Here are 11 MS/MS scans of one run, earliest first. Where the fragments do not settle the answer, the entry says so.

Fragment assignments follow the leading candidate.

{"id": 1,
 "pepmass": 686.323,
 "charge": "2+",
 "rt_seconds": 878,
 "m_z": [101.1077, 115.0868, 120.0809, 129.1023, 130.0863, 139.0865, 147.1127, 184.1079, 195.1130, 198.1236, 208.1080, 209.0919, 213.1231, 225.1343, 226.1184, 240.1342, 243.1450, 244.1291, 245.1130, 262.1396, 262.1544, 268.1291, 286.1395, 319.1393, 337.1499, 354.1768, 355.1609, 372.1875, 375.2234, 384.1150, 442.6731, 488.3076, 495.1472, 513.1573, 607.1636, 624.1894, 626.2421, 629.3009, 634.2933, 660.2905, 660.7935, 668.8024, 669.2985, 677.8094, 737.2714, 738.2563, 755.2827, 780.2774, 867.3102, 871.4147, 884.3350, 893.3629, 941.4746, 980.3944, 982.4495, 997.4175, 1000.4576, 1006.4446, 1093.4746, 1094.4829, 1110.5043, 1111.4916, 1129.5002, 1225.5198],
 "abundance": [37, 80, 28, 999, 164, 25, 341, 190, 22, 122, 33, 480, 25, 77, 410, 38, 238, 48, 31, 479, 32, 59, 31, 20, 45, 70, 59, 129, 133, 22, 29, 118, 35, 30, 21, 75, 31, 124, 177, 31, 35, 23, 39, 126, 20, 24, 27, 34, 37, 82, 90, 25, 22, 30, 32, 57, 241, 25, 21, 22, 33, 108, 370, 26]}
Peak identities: 147.1127 is y1 +K | 262.1396 is y2 +D | 375.2234 is y3 +I | 488.3076 is y4 +L | 871.4147 is y8 | 1000.4576 is y9 +E | 1129.5002 is y10 +E | 629.3009 is y11^2 +K | 243.1450 is b2 +NK | 372.1875 is b3 +E | 884.3350 is b8 | 442.6731 is b8^2 | 997.4175 is b9 +L | 1110.5043 is b10 +I | 129.1023 is y1-H2O | 130.0863 is y1-NH3 | 244.1291 is y2-H2O | 245.1130 is y2-NH3 | 982.4495 is y9-H2O | 1111.4916 is y10-H2O | 225.1343 is b2-H2O | 226.1184 is b2-NH3 | 354.1768 is b3-H2O | 355.1609 is b3-NH3 | 867.3102 is b8-NH3 | 980.3944 is b9-NH3 | 1093.4746 is b10-NH3 | 677.8094 is p-NH3^2 | 384.1150 is internal-NGN[Ammonia-loss]D | 101.1077 is immonium K | 1094.4829 is b10-NH3+i
Candidates, best first:
- NKEENGN[Ammonia-loss]DLIDK (confidence 45%)
- NKEEN[Ammonia-loss]GNDLIDK (confidence 30%)
- something unlisted (confidence 25%)

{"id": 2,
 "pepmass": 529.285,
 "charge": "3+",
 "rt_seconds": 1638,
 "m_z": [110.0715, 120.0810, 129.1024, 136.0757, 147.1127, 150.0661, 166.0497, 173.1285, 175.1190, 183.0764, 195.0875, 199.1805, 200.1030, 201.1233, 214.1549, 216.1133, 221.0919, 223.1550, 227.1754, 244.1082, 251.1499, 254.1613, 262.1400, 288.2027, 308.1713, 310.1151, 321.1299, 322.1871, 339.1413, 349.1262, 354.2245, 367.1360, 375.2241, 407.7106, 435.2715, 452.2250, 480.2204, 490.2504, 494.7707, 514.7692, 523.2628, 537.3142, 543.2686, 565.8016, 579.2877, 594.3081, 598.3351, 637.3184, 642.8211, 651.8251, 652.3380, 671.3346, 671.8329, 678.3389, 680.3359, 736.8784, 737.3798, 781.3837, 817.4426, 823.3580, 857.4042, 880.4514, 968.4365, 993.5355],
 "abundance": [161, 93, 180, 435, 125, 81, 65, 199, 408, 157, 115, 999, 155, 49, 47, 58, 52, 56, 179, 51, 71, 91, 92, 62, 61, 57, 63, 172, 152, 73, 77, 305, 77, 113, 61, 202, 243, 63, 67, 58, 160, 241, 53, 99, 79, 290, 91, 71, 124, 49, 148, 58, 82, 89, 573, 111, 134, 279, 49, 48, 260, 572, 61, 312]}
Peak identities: 175.1190 is y1 +R | 537.3142 is y4 +YAK | 652.3380 is y5 +D | 781.3837 is y6 +E | 880.4514 is y7 +V | 993.5355 is y8 +I | 565.8016 is y9^2 +H | 594.3081 is y10^2 +G | 651.8251 is y11^2 +N[Deamidated] | 680.3359 is y12^2 +G | 736.8784 is y13^2 +I | 227.1754 is b2 +LI | 642.8211 is y11-H2O^2 | 671.3346 is y12-H2O^2 | 199.1805 is a2 | 195.0875 is internal-GH | 223.1550 is internal-HI-CO | 251.1499 is internal-HI | 308.1713 is internal-GHI | 310.1151 is internal-N[Deamidated]GH | 367.1360 is internal-GN[Deamidated]GH | 110.0715 is immonium H | 136.0757 is immonium Y | 671.8329 is y12-H2O^2+i | 737.3798 is y13^2+i
Candidates, best first:
- LIGN[Deamidated]GHIVEDYAKR (confidence 99%)
Chemical formula: C70H112N20O22
Protein's organism: Acetivibrio thermocellus

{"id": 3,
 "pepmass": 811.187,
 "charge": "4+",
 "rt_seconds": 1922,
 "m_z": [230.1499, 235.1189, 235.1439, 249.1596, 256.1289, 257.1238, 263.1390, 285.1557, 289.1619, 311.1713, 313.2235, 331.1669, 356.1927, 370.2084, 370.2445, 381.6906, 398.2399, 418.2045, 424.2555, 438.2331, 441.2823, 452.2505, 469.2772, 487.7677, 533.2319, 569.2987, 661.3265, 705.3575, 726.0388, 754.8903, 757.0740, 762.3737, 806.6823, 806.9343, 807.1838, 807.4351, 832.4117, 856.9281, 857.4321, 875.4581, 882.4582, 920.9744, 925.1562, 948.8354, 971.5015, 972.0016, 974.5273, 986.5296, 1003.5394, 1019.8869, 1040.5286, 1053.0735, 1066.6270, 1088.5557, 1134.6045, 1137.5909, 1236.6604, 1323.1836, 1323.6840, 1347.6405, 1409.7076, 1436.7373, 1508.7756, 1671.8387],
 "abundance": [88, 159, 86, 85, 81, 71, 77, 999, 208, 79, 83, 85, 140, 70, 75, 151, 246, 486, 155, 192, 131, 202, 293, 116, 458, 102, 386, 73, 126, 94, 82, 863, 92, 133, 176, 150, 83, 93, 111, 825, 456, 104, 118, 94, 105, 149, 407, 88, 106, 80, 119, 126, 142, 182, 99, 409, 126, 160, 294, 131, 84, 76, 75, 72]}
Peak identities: 289.1619 is y3 +GGR | 418.2045 is y4 +E | 533.2319 is y5 +D | 661.3265 is y6 +K | 331.1669 is y6^2 | 762.3737 is y7 +T | 381.6906 is y7^2 | 875.4581 is y8 +L | 438.2331 is y8^2 | 974.5273 is y9 +V | 487.7677 is y9^2 | 1137.5909 is y10 +Y | 569.2987 is y10^2 | 1236.6604 is y11 +V | 1436.7373 is y13 +AE | 856.9281 is y15^2 +FE | 920.9744 is y16^2 +K | 971.5015 is y17^2 +T | 1088.5557 is y19^2 +PH | 726.0388 is y19^3 | 1323.1836 is y24^2 | 882.4582 is y24^3 | 925.1562 is y25^3 +K | 948.8354 is y26^3 +A | 986.5296 is y27^3 +L | 285.1557 is b3 +GQV | 398.2399 is b4 +L | 469.2772 is b5 +A | 1066.6270 is b11 | 1003.5394 is b19^2 | 1053.0735 is b20^2 +V | 1134.6045 is b21^2 +Y | 452.2505 is b5-NH3 | 370.2445 is a4 | 441.2823 is a5 | 806.6823 is p-H2O^4 | 806.9343 is p-NH3^4 | 230.1499 is internal-TK | 235.1189 is internal-PH | 235.1439 is internal-VY-CO | 256.1289 is internal-PGT | 263.1390 is internal-VY | 313.2235 is internal-LAK | 807.1838 is p-NH3^4+i | 807.4351 is p-NH3^4+2i | 857.4321 is y15^2+i | 972.0016 is y17^2+i | 1323.6840 is y24^2+i
Candidates, best first:
- GQVLAKPGTITPHTKFEAEVYVLTKDEGGR (confidence 75%)
- something unlisted (confidence 25%)

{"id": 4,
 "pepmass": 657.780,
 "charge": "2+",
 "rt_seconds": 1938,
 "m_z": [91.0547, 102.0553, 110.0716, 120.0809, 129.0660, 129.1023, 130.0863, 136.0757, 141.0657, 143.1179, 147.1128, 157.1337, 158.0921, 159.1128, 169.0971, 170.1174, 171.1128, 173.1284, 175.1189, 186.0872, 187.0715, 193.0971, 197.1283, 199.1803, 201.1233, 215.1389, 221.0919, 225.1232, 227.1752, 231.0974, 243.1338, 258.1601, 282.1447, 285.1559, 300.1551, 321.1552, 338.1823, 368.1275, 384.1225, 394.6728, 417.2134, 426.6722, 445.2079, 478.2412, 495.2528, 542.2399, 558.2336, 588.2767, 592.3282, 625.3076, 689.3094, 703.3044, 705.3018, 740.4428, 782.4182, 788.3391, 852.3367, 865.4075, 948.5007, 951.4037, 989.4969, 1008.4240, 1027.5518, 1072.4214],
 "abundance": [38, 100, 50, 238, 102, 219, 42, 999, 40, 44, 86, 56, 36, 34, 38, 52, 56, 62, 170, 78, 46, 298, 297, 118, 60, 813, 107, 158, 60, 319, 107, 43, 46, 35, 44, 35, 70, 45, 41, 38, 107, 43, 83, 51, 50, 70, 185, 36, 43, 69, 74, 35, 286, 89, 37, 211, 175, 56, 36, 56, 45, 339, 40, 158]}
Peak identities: 175.1189 is y1 +R | 338.1823 is y2 +Y | 558.2336 is y4 +GM[Dioxidation] | 705.3018 is y5 +F | 852.3367 is y6 +M[Oxidation] | 426.6722 is y6^2 | 1072.4214 is y8 +GY | 243.1338 is b2 +EI | 300.1551 is b3 +G | 158.0921 is y1-NH3 | 321.1552 is y2-NH3 | 788.3391 is y6-CH4SO | 394.6728 is y6-CH4SO^2 | 951.4037 is y7-CH4SO | 1008.4240 is y8-CH4SO | 225.1232 is b2-H2O | 282.1447 is b3-H2O | 445.2079 is b4-H2O | 102.0553 is a1 | 215.1389 is a2 | 143.1179 is internal-IG-CO | 171.1128 is internal-IG | 193.0971 is internal-GY-CO | 221.0919 is internal-GY | 368.1275 is internal-GYM[Oxidation] | 384.1225 is internal-GM[Dioxidation]Y | 120.0809 is immonium F | 136.0757 is immonium Y
Candidates, best first:
- EIGYM[Oxidation]FGM[Dioxidation]YR (confidence 85%)
- something unlisted (confidence 15%)
Chemical formula: C58H83N13O18S2
Protein's organism: Acetivibrio thermocellus

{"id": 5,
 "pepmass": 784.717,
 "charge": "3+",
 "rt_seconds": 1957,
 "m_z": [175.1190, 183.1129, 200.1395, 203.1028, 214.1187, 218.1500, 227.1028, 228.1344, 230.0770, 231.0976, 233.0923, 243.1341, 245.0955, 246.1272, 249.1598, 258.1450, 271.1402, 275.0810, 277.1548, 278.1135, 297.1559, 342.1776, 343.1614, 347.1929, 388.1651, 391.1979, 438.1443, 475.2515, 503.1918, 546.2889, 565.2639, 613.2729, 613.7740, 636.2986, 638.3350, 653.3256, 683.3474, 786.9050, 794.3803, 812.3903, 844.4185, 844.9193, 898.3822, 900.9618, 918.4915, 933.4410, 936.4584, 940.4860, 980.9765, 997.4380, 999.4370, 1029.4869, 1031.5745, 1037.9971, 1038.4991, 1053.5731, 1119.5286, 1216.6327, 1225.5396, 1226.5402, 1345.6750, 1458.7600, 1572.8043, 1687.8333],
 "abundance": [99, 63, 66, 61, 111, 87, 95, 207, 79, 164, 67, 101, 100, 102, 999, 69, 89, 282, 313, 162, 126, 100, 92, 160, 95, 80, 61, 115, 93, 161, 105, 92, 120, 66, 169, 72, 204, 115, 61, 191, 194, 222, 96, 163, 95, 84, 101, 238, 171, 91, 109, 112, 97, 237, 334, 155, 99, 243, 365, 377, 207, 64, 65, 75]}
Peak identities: 347.1929 is y3 +AEK | 475.2515 is y4 +Q | 546.2889 is y5 +A | 683.3474 is y6 +H | 342.1776 is y6^2 | 812.3903 is y7 +E | 940.4860 is y8 +K | 1053.5731 is y9 +L | 1216.6327 is y10 +Y | 1345.6750 is y11 +E | 1458.7600 is y12 +L | 1572.8043 is y13 +N | 786.9050 is y13^2 | 1687.8333 is y14 +D | 844.4185 is y14^2 | 900.9618 is y15^2 +L | 980.9765 is y16^2 +C[Carbamidomethyl] | 1037.9971 is y17^2 +N | 1119.5286 is y18^2 +Y | 277.1548 is b2 +IY | 391.1979 is b3 +N | 1038.4991 is b17^2 | 258.1450 is y2-H2O | 794.3803 is y7-H2O | 1029.4869 is b17-H2O^2 | 249.1598 is a2 | 200.1395 is internal-NL-CO | 228.1344 is internal-NL | 230.0770 is internal-DN | 243.1341 is internal-LE | 271.1402 is internal-AQA | 275.0810 is internal-NC[Carbamidomethyl] | 278.1135 is internal-YN | 343.1614 is internal-LDN | 388.1651 is internal-NC[Carbamidomethyl]L | 438.1443 is internal-YNC[Carbamidomethyl] | 503.1918 is internal-NC[Carbamidomethyl]LD | 844.9193 is y14^2+i
Candidates, best first:
- IYNC[Carbamidomethyl]LDNLEYLKEHAQAEK as its M+1 isotope (confidence 99%)
Chemical formula: C103H159N27O34S
Protein's organism: Acetivibrio thermocellus

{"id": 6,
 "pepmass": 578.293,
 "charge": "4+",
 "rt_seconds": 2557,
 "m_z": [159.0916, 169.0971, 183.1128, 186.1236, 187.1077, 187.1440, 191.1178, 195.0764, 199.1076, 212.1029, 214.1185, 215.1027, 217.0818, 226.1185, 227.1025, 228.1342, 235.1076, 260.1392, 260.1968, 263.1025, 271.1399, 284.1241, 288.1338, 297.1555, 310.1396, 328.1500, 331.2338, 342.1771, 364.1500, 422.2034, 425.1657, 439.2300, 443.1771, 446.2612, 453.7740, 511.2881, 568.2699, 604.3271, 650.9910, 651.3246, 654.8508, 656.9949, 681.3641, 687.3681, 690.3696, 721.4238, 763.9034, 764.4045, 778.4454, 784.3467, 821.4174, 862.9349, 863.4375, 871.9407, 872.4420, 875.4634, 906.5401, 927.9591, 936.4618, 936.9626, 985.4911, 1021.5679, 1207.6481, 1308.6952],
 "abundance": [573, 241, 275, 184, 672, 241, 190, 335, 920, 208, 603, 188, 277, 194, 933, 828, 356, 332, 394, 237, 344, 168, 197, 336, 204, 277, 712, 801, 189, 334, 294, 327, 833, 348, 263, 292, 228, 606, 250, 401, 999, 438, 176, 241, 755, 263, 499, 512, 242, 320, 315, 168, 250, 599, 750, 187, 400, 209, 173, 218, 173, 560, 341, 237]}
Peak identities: 260.1968 is y2 +LK | 331.2338 is y3 +A | 446.2612 is y4 +D | 721.4238 is y6 +FK | 906.5401 is y7 +K[Carbamidomethyl] | 453.7740 is y7^2 | 1021.5679 is y8 +D | 511.2881 is y8^2 | 1207.6481 is y9 +W | 604.3271 is y9^2 | 1308.6952 is y10 +T | 654.8508 is y10^2 | 690.3696 is y11^2 +A | 763.9034 is y12^2 +F | 821.4174 is y13^2 +D | 871.9407 is y14^2 +T | 936.4618 is y15^2 +E | 656.9949 is y16^3 +P | 228.1342 is b3 +AGV | 342.1771 is b4 +N | 439.2300 is b5 +P | 568.2699 is b6 +E | 784.3467 is b8 +TD | 681.3641 is y11-H2O^2 | 862.9349 is y14-H2O^2 | 422.2034 is b5-NH3 | 186.1236 is internal-VN-CO | 199.1076 is internal-PE-CO | 212.1029 is internal-NP | 214.1185 is internal-VN | 217.0818 is internal-TD | 227.1025 is internal-PE | 235.1076 is internal-DF-CO | 260.1392 is internal-TW-CO | 263.1025 is internal-DF | 271.1399 is internal-GVN | 288.1338 is internal-TW | 310.1396 is internal-PET-H2O | 328.1500 is internal-PET | 364.1500 is internal-TDF | 443.1771 is internal-PETD | 159.0916 is immonium W | 764.4045 is y12^2+i | 863.4375 is y14-H2O^2+i | 872.4420 is y14^2+i | 936.9626 is y15^2+i
Candidates, best first:
- AGVNPETDFATWDK[Carbamidomethyl]FKDALK (confidence 35%)
- AGVNPETDFATWDKFK[Carbamidomethyl]DALK (confidence 35%)
- something unlisted (confidence 30%)

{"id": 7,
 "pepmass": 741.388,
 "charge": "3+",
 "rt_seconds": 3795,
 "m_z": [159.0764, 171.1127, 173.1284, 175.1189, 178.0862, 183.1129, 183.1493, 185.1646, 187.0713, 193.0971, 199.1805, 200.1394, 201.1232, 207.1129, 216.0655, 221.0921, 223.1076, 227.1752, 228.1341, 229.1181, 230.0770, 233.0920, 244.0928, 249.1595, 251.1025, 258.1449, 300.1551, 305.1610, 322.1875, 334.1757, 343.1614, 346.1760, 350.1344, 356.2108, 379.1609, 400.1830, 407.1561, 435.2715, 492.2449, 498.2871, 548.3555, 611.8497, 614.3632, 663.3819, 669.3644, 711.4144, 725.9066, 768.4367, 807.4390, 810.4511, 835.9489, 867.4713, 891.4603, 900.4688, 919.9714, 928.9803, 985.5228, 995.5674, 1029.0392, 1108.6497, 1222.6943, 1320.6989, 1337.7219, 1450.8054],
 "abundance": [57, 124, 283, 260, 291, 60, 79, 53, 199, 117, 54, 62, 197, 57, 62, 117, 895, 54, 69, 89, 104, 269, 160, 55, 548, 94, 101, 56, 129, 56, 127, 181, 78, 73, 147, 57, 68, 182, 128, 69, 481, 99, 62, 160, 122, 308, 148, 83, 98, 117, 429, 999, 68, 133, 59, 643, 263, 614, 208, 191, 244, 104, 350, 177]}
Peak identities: 175.1189 is y1 +R | 322.1875 is y2 +F | 435.2715 is y3 +L | 548.3555 is y4 +I | 663.3819 is y5 +D | 810.4511 is y6 +F | 867.4713 is y7 +G | 995.5674 is y8 +K | 498.2871 is y8^2 | 1108.6497 is y9 +L | 1222.6943 is y10 +N | 611.8497 is y10^2 | 1337.7219 is y11 +D | 669.3644 is y11^2 | 1450.8054 is y12 +L | 725.9066 is y12^2 | 807.4390 is y13^2 +Y | 835.9489 is y14^2 +G | 900.4688 is y15^2 +E | 928.9803 is y16^2 +G | 985.5228 is y17^2 +L | 1029.0392 is y18^2 +S | 251.1025 is b2 +YS | 305.1610 is y2-NH3 | 1320.6989 is y11-NH3 | 891.4603 is y15-H2O^2 | 919.9714 is y16-H2O^2 | 233.0920 is b2-H2O | 346.1760 is b3-H2O | 223.1076 is a2 | 159.0764 is internal-GE-CO | 171.1127 is internal-LG | 173.1284 is internal-SL-CO | 183.1129 is internal-SL-H2O | 187.0713 is internal-GE | 193.0971 is internal-GY-CO | 199.1805 is internal-IL-CO | 200.1394 is internal-NL-CO | 201.1232 is internal-SL | 221.0921 is internal-GY | 227.1752 is internal-IL | 228.1341 is internal-NL | 229.1181 is internal-LD | 230.0770 is internal-DN | 244.0928 is internal-GEG | 258.1449 is internal-SLG | 300.1551 is internal-LGE | 334.1757 is internal-GYL | 343.1614 is internal-LDN | 350.1344 is internal-EGY | 407.1561 is internal-GEGY
Candidates, best first:
- YSLGEGYLDNLKGFDILFR as its M+2 isotope (confidence 99%)
Chemical formula: C104H154N24O30
Protein's organism: Acetivibrio thermocellus

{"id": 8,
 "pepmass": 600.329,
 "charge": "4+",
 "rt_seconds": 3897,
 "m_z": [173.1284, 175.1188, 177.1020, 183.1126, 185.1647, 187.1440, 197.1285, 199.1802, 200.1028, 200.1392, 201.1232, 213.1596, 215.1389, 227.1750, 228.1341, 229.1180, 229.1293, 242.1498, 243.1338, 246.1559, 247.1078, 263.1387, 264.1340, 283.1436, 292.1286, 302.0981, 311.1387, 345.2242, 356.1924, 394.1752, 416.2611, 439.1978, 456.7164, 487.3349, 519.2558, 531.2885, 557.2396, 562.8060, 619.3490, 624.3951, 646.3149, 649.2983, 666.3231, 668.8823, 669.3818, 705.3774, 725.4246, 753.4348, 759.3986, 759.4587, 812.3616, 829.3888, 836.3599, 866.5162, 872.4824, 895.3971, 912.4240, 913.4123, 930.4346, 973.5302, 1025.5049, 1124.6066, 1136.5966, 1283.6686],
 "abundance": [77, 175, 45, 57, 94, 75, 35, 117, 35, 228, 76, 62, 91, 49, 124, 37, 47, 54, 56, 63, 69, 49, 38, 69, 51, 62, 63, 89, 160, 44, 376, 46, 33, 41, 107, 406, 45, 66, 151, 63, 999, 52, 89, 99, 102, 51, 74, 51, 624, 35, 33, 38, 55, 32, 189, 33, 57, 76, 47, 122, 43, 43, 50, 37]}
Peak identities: 175.1188 is y1 +R | 487.3349 is y4 +ALK | 624.3951 is y5 +H | 753.4348 is y6 +E | 866.5162 is y7 +L | 1124.6066 is y9 +EE | 562.8060 is y9^2 | 619.3490 is y10^2 +L | 668.8823 is y11^2 +V | 725.4246 is y12^2 +L | 836.3599 is b9 | 200.1392 is y3-NH3^2 | 177.1020 is a2 | 669.3818 is y11^2+i
Candidates, best first:
- GFVM[Oxidation]GEGAAILVLEELEHALKR (confidence 90%)
Chemical formula: C107H176N28O32S
Protein's organism: Acetivibrio thermocellus

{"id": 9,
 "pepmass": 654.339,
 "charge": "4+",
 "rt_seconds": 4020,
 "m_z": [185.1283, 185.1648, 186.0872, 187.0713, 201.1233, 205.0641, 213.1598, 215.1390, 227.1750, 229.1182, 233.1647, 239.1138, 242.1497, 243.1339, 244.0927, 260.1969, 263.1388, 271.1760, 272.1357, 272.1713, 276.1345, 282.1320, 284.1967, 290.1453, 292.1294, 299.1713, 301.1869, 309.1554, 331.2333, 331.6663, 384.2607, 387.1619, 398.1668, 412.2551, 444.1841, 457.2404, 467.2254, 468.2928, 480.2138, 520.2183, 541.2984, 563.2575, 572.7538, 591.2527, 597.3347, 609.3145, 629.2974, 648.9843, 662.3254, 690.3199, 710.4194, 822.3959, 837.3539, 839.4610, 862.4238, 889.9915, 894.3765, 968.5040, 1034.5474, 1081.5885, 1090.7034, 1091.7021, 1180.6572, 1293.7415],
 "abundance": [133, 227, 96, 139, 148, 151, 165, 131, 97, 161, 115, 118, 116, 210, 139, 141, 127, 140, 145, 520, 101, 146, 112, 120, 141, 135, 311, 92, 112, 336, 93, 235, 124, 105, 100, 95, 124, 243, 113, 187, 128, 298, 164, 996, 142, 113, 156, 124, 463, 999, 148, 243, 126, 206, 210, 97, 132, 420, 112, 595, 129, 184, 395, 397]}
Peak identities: 260.1969 is y2 +LK | 331.2333 is y3 +A | 468.2928 is y4 +H | 1180.6572 is y10 | 1293.7415 is y11 +L
Candidates, best first:
- ERDGFVMGEGAGILILEELDHALK as its M+2 isotope (confidence 25%)
- something unlisted (confidence 75%)

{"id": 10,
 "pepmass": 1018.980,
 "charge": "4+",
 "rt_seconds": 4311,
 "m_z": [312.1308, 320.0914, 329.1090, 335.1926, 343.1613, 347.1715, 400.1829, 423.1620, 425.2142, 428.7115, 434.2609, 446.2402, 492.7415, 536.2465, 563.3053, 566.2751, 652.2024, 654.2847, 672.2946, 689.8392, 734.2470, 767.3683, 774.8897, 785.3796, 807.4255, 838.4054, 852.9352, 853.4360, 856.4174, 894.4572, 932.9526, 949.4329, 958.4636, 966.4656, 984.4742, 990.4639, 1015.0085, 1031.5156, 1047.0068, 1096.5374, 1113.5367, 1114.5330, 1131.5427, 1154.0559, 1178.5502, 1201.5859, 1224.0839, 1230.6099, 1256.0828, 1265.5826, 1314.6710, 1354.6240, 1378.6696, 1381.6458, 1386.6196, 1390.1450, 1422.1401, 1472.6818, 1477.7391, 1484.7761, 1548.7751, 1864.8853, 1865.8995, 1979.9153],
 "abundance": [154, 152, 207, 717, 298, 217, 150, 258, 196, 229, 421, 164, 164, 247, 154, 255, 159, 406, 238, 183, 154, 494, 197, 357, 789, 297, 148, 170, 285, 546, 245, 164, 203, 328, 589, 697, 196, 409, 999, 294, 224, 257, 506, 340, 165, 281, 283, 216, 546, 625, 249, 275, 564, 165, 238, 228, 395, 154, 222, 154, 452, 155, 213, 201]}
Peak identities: 335.1926 is y3 +TSK | 434.2609 is y4 +V | 563.3053 is y5 +E | 807.4255 is y7 +PF | 894.4572 is y8 +S | 1031.5156 is y9 +H | 1178.5502 is y10 +M[Oxidation] | 1265.5826 is y11 +S | 1378.6696 is y12 +L | 689.8392 is y12^2 | 1477.7391 is y13 +V | 1548.7751 is y14 +A | 774.8897 is y14^2 | 852.9352 is y16^2 +GV | 1864.8853 is y17 +C[Carbamidomethyl] | 932.9526 is y17^2 | 1979.9153 is y18 +D | 990.4639 is y18^2 | 1047.0068 is y19^2 +I | 1096.5374 is y20^2 +V | 1154.0559 is y21^2 +D | 1386.6196 is y25^2 | 1422.1401 is y26^2 +A | 343.1613 is b3 +VDQ | 400.1829 is b4 +G | 672.2946 is b8 | 785.3796 is b9 +I | 856.4174 is b10 +A | 984.4742 is b11 +Q | 1131.5427 is b12 +F | 1230.6099 is b13 +V | 1201.5859 is y11-CH4SO | 1314.6710 is y12-CH4SO | 1484.7761 is y14-CH4SO | 958.4636 is y18-CH4SO^2 | 1015.0085 is y19-CH4SO^2 | 1354.6240 is y25-CH4SO^2 | 1390.1450 is y26-CH4SO^2 | 654.2847 is b8-H2O | 767.3683 is b9-H2O | 838.4054 is b10-H2O | 966.4656 is b11-H2O | 1113.5367 is b12-H2O | 347.1715 is internal-AQF | 446.2402 is internal-AQFV | 853.4360 is y16^2+i | 1114.5330 is b12-H2O+i | 1865.8995 is y17+i
Candidates, best first:
- VDQGGGGTIAQFVANMGM[Dioxidation]DVIDC[Carbamidomethyl]GVAVLSM[Oxidation]HSPFEVTSK (confidence 45%)
- VDQGGGGTIAQFVANM[Dioxidation]GMDVIDC[Carbamidomethyl]GVAVLSM[Oxidation]HSPFEVTSK (confidence 45%)
- something unlisted (confidence 10%)
Protein's organism: Acetivibrio thermocellus

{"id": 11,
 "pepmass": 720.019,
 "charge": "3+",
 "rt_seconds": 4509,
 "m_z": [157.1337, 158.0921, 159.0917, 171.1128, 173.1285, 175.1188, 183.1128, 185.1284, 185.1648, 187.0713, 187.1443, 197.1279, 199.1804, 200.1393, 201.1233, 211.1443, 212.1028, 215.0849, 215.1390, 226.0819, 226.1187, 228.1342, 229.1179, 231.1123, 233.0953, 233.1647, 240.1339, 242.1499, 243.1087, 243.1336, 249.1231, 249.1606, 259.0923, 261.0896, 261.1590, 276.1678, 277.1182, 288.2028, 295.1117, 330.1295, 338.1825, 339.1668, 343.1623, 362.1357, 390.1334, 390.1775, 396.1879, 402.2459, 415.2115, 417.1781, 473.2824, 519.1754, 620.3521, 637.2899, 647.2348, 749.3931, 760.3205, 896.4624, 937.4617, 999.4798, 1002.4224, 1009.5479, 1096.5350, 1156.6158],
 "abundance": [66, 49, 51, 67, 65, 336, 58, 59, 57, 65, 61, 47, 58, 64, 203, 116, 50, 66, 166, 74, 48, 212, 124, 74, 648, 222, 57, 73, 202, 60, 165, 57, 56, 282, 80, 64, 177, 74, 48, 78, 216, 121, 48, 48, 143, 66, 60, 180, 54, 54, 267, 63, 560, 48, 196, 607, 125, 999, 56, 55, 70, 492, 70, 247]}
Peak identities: 175.1188 is y1 +R | 288.2028 is y2 +L | 402.2459 is y3 +N | 473.2824 is y4 +A | 620.3521 is y5 +F | 749.3931 is y6 +E | 896.4624 is y7 +F | 1009.5479 is y8 +L | 1156.6158 is y9 +F | 1002.4224 is b9 | 158.0921 is y1-NH3 | 171.1128 is internal-GL | 200.1393 is internal-NL-CO | 201.1233 is internal-VE-CO | 228.1342 is internal-NL | 229.1179 is internal-VE | 233.1647 is internal-FL-CO | 242.1499 is internal-AGL | 249.1231 is internal-FE-CO | 259.0923 is internal-EE | 261.1590 is internal-FL | 277.1182 is internal-FE | 330.1295 is internal-EEA
Candidates, best first:
- C[Carbamidomethyl]VEEAGLN[Deamidated]QFLFEFANLR (confidence 65%)
- C[Carbamidomethyl]VEEAGLNQFLFEFANLR as its M+1 isotope (confidence 15%)
- C[Carbamidomethyl]VEEAGLNQ[Deamidated]FLFEFANLR (confidence 10%)
Protein's organism: Methanothermobacter thermautotrophicus

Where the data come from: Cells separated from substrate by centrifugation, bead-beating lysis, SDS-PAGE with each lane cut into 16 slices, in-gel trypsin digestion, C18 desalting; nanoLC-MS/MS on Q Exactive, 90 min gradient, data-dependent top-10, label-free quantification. Proteolysis: trypsin. Spectra from Q Exactive, fragmentation method HCD.